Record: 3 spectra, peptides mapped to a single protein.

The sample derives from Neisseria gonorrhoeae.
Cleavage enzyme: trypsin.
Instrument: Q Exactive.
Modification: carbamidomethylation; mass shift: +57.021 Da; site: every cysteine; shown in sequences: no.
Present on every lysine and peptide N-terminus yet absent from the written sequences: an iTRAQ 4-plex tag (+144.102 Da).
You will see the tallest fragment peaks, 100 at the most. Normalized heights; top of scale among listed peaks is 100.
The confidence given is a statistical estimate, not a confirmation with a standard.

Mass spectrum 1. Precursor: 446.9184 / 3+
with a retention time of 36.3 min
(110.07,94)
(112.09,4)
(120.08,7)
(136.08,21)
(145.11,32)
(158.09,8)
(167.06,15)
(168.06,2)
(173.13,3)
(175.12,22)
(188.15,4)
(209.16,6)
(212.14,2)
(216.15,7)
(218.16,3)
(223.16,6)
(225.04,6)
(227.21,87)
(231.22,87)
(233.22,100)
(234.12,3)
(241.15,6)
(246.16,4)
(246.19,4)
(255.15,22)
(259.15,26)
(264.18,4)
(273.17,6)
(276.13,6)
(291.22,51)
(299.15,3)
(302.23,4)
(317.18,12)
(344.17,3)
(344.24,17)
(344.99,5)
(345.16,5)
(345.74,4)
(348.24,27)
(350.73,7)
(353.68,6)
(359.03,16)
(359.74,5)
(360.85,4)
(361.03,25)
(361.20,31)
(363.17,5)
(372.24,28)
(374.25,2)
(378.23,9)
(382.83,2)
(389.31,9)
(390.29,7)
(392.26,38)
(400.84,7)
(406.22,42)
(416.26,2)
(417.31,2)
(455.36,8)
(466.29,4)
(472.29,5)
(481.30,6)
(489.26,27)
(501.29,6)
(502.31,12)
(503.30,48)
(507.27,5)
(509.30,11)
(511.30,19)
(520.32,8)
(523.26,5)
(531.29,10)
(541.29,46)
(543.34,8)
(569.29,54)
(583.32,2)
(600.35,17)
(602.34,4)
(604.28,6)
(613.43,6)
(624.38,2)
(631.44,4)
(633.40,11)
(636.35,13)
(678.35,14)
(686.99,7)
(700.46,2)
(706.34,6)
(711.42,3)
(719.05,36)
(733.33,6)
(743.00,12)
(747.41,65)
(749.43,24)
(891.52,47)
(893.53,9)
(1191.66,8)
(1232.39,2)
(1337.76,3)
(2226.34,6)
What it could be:
1) NFYHIQTK (very strong, 99%)
What each peak is:
  110.07 imm(H)
  120.08 imm(F)
  136.08 imm(Y)
  145.11 tag ion
  259.15 b(1)
  291.22 y(1)
  353.68 b(4)^2
  374.25 y(2)-H2O
  378.23 a(2)
  392.26 y(2)
  406.22 b(2)
  502.31 y(3)-H2O
  503.30 y(3)-NH3
  520.32 y(3)
  541.29 a(3)
  569.29 b(3)
  633.40 y(4)
  678.35 a(4)
  706.34 b(4)

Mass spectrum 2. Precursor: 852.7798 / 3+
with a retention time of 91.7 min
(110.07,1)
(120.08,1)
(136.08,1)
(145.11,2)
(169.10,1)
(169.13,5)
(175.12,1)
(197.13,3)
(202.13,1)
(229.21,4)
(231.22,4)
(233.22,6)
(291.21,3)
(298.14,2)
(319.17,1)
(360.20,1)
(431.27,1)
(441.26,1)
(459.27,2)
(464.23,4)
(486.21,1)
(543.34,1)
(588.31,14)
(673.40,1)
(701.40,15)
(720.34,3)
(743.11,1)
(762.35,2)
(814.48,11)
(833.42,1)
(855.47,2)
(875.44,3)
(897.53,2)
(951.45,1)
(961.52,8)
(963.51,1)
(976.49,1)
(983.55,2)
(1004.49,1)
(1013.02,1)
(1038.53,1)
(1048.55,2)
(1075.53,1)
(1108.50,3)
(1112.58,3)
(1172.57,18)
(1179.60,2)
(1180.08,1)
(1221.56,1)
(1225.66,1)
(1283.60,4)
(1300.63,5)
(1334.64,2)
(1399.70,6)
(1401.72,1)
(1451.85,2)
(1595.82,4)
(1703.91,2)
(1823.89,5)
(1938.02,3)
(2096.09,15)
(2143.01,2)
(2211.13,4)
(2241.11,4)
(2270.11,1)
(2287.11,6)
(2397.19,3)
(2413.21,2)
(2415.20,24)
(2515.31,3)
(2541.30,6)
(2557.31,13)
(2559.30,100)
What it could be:
1) AGSVELLM(ox)PVVQPAELWQESGR (very strong, 99%)
What each peak is:
  145.11 tag ion
  175.12 y(1)
  298.14 internal PAE
  319.17 y(3)
  360.20 b(3)
  431.27 a(4)
  441.26 b(4)-H2O
  459.27 b(4)
  588.31 b(5)
  673.40 a(6)
  701.40 b(6)
  762.35 y(6)
  814.48 b(7)
  875.44 y(7)
  961.52 b(8)
  976.49 y(17)-NH3^2
  1004.49 y(8)
  1075.53 y(9)
  1172.57 y(10)
  1283.60 y(11)-NH3
  1300.63 y(11)
  1399.70 y(12)
  1595.82 y(14)

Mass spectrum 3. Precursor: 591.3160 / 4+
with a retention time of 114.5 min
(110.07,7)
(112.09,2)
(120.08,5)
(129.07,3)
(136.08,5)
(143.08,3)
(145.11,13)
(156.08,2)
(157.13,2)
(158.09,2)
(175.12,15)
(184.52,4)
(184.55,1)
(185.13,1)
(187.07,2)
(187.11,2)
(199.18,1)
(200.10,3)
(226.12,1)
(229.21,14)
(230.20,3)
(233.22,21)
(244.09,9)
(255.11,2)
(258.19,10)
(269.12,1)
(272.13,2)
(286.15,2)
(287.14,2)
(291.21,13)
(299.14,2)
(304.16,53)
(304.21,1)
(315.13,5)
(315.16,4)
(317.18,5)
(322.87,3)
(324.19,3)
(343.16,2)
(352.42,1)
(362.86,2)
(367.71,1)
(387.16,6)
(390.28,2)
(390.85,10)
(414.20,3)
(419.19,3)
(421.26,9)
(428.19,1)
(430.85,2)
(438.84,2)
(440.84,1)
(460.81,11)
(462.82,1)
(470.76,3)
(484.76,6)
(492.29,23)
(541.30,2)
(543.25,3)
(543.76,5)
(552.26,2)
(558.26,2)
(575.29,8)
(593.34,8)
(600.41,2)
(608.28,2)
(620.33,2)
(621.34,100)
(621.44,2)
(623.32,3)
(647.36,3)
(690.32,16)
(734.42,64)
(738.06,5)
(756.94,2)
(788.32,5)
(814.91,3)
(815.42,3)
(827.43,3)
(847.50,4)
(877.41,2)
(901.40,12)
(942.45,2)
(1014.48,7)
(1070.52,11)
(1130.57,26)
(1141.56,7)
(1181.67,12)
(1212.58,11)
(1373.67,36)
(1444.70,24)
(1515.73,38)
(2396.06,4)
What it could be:
1) IYAELLAAGADVLLDDRDER (very strong, 99%)
What each peak is:
  112.09 imm(R-NH3)
  129.07 internal AG
  136.08 imm(Y)
  143.08 internal AA
  145.11 tag ion
  157.13 internal LA-CO
  158.09 y(1)-NH3
  175.12 y(1)
  185.13 internal LA
  187.07 internal AD
  200.10 internal AAG
  230.20 a(1)
  244.09 internal GAD
  258.19 b(1)
  269.12 y(6)^3
  272.13 internal DR
  286.15 y(2)-H2O
  287.14 y(2)-NH3
  304.16 y(2)
  315.13 internal AGAD
  343.16 internal GADV
  387.16 internal DDR
  419.19 y(3)
  421.26 b(2)
  492.29 b(3)
  558.26 y(4)-NH3
  575.29 y(4)
  593.34 a(4)
  621.34 b(4)
  690.32 y(5)
  734.42 b(5)
  788.32 y(6)-NH3
  814.91 y(15)^2
  847.50 b(6)
  901.40 y(7)-NH3
  1014.48 y(8)-NH3
  1130.57 y(9)
  1373.67 y(12)
  1444.70 y(13)
  1515.73 y(14)

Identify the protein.
Proline--tRNA ligase (proS, Q5F938).

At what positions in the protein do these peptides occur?
AGSVELLMPVVQPAELWQESGR (64-85), NFYHIQTK (131-138), IYAELLAAGADVLLDDRDER (494-513).

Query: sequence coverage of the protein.
A total of 50 of 570 residues (9%).